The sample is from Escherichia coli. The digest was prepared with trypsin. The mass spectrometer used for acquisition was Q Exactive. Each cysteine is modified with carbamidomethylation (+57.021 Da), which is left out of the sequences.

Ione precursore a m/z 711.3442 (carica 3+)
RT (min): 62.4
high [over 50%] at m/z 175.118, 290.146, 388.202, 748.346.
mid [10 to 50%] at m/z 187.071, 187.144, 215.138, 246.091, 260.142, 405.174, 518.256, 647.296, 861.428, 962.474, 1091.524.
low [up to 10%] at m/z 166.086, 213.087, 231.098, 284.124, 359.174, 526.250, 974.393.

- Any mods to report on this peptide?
  Modifications to report: none.

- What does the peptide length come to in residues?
  18 residues long.

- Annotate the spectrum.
  175.12 -> y1 +R, 290.15 -> y2 +D, 405.17 -> y3 +D, 518.26 -> y4 +L, 647.30 -> y5 +E, 748.35 -> y6 +T, 861.43 -> y7 +L, 962.47 -> y8 +T, 1091.52 -> y9 +E, 260.14 -> b2 +MK, 388.20 -> b3 +Q, 187.07 -> internal-GE, 187.14 -> internal-TL-28, 213.09 -> internal-ET-18, 215.14 -> internal-TL, 231.10 -> internal-ET, 284.12 -> internal-PGE, 526.25 -> internal-PGEEL

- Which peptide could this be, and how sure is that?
  MKQPGEELQETLTELDDR (prob. 0.99)

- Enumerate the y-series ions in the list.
  y1, y2, y3, y4, y5, y6, y7, y8 and y9.

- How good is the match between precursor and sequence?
  Theoretical m/z 711.3440; mass error +0.2 ppm.

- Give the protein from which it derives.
  Uncharacterized protein YigA (yigA, P23305), residues 1 to 18.

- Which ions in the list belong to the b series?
  b2 and b3.